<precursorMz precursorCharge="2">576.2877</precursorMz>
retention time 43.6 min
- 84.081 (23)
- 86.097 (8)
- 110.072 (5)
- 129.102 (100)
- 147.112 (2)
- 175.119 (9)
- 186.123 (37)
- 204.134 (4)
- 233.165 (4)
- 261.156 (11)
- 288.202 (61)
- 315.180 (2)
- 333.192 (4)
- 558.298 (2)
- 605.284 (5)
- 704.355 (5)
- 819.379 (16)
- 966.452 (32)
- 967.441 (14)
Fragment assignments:
84.081: immonium K-NH3
129.102: y1-H2O
147.112: y1
186.123: b2
204.134: y2
261.156: y3
315.180: b3-H2O
333.192: b3
605.284: y6
704.355: y7
819.379: y8
966.452: y9
Top candidate: GKFDVNTEGGK, confident
Mods: none | Formula: C49H78N14O18 | Share of listed intensity explained: 70% | Backbone bonds with an ion: 7 of 10 | Order not fixed by the main ion series: G1-K2, N6-E8

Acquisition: Source species: Pseudomonas putida KT2440. Recorded for this sample: strain: PaW85 (KT2440 isogenic); material: whole cells; genotype: wild type; medium: M9 glucose + casamino acids; time: mid-log phase. Proteolysis was carried out with trypsin. Acquired on LTQ Orbitrap XL.